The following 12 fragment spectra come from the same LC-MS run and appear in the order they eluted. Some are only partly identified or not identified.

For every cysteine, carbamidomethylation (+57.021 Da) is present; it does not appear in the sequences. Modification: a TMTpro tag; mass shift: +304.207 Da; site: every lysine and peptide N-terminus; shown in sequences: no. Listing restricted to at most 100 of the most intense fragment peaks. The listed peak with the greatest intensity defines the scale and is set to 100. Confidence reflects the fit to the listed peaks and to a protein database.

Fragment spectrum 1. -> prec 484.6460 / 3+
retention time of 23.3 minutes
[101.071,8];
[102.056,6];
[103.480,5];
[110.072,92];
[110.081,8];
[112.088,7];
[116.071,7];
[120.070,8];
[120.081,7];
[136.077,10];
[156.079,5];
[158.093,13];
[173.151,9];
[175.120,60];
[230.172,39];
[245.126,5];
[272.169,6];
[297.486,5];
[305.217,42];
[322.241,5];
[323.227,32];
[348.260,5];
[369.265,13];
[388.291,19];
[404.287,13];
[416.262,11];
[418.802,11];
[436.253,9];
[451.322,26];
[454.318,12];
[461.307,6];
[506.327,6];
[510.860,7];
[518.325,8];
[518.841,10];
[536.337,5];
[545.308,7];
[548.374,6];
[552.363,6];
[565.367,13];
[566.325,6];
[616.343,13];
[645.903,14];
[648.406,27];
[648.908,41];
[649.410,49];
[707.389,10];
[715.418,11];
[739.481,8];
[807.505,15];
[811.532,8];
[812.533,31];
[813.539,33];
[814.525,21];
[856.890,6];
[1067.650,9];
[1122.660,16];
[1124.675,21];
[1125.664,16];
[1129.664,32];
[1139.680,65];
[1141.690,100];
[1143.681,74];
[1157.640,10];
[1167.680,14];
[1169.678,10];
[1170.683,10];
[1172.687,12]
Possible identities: {"KVAEQLR": "70%", "something else": "30%"}
Marked peaks:
mz,ion
101.071,Q immonium
102.056,E immonium
112.088,R-NH3 immonium
158.093,y1-NH3
175.120,y1
305.217,intact tag
369.265,b1++
416.262,y3
418.802,b2++
454.318,b3++
518.841,b4++
545.308,y4
616.343,y5
715.418,y6

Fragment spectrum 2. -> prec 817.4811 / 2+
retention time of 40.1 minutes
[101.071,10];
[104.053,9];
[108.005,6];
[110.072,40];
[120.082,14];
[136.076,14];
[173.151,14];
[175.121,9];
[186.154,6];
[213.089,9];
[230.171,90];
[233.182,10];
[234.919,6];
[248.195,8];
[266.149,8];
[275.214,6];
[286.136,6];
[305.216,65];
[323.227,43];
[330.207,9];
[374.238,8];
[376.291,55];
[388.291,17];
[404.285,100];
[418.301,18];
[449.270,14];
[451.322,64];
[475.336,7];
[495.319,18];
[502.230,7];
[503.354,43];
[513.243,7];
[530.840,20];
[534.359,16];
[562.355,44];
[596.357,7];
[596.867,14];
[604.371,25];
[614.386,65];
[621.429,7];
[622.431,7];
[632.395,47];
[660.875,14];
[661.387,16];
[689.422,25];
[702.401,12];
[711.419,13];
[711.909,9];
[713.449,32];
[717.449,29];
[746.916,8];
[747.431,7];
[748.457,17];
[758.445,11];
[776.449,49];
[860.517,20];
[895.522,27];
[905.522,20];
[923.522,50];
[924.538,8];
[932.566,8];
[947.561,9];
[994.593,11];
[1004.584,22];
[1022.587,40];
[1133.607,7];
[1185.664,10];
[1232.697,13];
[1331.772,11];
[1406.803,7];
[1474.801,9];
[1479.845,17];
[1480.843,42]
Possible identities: unassigned

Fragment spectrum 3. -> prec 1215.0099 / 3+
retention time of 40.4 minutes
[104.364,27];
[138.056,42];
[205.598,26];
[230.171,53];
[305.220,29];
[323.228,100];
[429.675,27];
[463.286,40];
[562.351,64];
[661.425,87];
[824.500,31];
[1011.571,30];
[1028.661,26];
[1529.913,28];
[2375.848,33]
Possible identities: {"AVSVLLNFSQEEENM[+15.9949]LKETLEYK": "25%", "something else": "75%"}
Marked peaks:
mz,ion
562.351,b3
661.425,b4
1011.571,y11++

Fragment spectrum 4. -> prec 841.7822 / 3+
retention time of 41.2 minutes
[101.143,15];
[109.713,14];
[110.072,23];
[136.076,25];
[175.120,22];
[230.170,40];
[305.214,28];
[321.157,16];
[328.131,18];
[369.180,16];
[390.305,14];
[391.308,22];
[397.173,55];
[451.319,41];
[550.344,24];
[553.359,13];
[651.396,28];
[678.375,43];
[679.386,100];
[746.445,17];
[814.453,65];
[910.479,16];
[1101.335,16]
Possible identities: no peptide assigned

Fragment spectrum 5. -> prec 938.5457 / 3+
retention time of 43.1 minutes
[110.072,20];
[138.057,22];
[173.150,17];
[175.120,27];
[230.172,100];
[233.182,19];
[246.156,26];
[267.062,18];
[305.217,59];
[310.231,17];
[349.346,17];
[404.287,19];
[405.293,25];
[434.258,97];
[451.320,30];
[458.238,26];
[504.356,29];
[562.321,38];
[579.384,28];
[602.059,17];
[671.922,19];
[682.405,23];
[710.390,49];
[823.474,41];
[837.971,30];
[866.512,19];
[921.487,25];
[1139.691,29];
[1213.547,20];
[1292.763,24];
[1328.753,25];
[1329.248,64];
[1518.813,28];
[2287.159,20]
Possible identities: no confident match

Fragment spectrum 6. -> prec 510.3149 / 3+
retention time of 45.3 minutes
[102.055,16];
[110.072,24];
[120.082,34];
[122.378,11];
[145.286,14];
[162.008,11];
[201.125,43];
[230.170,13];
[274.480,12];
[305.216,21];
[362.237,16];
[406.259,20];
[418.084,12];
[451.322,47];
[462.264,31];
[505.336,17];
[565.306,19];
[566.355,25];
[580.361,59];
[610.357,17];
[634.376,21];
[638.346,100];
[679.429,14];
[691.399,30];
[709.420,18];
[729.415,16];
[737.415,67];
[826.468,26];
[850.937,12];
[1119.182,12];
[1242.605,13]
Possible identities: {"GFEVLVEK": "95%"}
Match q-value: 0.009
Marked peaks:
mz,ion
102.055,E immonium
120.082,F immonium
305.216,intact tag
362.237,b1
451.322,y1
580.361,y2
610.357,a3
638.346,b3
679.429,y3
709.420,a4
737.415,b4

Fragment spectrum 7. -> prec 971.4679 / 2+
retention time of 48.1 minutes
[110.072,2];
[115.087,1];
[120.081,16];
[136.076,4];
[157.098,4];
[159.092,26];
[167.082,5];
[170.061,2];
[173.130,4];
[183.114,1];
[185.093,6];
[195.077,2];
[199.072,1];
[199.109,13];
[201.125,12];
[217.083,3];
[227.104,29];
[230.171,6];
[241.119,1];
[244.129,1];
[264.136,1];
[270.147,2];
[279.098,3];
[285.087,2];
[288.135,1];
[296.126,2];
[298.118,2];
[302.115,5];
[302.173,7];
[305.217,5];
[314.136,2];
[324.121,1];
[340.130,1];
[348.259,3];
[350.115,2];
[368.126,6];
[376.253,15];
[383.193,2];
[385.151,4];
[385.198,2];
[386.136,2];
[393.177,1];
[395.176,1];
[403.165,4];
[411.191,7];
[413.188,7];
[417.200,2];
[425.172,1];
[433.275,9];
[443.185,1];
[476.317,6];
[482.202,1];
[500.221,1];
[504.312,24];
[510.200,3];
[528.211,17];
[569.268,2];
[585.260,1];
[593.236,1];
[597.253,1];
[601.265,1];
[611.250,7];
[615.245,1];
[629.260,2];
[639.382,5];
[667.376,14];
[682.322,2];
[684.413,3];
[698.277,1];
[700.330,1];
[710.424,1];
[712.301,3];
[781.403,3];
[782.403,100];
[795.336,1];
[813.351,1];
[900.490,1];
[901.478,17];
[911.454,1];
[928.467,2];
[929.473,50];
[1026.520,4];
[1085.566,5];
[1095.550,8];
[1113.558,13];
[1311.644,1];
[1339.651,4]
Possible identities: unknown

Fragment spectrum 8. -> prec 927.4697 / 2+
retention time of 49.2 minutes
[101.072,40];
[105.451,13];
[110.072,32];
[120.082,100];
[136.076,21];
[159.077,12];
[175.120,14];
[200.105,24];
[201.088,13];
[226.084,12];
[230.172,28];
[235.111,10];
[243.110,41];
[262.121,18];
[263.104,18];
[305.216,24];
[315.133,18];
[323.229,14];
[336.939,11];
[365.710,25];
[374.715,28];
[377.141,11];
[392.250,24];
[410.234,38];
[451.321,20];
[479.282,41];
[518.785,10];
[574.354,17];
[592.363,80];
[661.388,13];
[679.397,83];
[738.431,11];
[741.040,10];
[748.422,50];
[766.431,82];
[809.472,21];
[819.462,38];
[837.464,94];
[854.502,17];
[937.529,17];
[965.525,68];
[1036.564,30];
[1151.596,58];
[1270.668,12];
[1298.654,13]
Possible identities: {"SSLSSDYDPFIYR": "65%", "something else": "35%"}
Marked peaks:
mz,ion
120.082,F immonium
136.076,Y immonium
175.120,y1
305.216,intact tag
392.250,b1
479.282,b2
574.354,b3-H2O
592.363,b3
661.388,b4-H2O
679.397,b4
738.431,a5
748.422,b5-H2O
766.431,b5

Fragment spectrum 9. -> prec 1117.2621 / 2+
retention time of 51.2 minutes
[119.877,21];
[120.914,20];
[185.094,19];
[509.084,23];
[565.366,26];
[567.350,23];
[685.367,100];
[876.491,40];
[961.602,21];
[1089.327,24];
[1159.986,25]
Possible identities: unassigned

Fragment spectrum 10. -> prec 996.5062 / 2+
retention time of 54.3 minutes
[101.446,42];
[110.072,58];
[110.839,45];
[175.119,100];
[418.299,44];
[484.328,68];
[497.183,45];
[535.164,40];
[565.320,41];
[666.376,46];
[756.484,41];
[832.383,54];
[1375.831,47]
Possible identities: no reliable match

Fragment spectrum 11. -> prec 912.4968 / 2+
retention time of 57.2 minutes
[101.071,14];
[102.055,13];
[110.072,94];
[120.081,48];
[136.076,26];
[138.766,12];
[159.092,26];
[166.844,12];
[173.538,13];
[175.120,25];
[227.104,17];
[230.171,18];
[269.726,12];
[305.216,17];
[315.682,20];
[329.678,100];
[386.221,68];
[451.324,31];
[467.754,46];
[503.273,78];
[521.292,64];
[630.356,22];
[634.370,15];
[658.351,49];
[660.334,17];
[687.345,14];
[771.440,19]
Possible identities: unidentified

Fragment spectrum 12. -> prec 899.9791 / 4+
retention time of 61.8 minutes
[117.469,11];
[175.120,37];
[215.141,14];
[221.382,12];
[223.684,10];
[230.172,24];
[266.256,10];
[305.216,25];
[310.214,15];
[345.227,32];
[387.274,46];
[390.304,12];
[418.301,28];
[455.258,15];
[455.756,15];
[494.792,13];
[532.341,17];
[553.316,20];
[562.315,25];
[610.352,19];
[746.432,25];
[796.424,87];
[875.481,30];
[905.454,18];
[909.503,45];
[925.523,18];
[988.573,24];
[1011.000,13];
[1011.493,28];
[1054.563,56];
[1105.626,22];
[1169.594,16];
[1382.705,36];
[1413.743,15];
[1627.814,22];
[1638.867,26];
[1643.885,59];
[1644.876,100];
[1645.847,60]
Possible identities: {"FSAGELLTLLQVPDGGWWEGEKDDGLR": "60%", "something else": "40%"}
Marked peaks:
mz,ion
175.120,y1
305.216,intact tag
345.227,y3
610.352,b3
796.424,b5
909.503,b6
1011.000,y15++
1011.493,y15++ isotope
1105.626,b8-H2O

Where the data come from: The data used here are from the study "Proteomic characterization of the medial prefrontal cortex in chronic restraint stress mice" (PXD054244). Species: Mus musculus. Proteolytic enzyme: trypsin. For these measurements the instrument was Orbitrap Fusion Lumos.